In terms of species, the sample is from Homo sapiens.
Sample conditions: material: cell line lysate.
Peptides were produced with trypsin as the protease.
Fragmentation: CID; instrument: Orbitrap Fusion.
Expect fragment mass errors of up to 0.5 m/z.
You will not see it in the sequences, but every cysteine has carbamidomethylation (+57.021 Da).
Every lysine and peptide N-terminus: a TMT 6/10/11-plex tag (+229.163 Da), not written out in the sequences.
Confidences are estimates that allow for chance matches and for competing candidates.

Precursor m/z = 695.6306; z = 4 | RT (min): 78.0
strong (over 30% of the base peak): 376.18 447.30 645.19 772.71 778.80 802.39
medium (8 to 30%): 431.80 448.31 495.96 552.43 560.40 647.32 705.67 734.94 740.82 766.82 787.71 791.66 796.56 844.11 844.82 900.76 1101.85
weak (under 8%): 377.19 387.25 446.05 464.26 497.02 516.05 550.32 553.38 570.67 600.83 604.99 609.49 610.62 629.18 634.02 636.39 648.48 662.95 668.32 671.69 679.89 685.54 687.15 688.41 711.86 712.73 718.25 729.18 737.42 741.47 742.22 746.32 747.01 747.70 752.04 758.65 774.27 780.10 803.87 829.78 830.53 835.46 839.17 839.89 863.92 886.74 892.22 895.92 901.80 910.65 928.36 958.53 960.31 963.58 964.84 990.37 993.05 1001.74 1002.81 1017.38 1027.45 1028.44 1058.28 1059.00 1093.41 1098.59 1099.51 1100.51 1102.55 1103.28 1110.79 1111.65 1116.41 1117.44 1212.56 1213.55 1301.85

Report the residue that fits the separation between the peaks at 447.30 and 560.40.
A gap of 113.10 fits leucine or isoleucine (L/I), residue mass 113.08.

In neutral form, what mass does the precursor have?
From (m/z − 1.00728) × 4 we get 2778.493 Da.

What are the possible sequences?
YAPTEAQLNAVDALIDSMSLAK, 99%

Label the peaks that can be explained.
ion	m/z
y1	376.18
y1+i	377.19
b6(2+)	431.80
y2	447.30
y2+i	448.31
b2	464.26
b7(2+)	495.96
b8(2+)	552.43
y3	560.40
b10(2+)	645.19
y4	647.32
y4+i	648.48
y5 or b13-H2O(2+)	778.80
b13(2+)	787.71
b5	791.66
b14(2+)	844.11
b15(2+)	900.76
b7	990.37

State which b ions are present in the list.
b2, b5, b6, b7, b8, b10, b13, b14 and b15.

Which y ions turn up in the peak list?
y1, y2, y3 and y4.

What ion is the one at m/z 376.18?
m/z 376.18 is due to y1, that is, the last residue (K), charge 1+.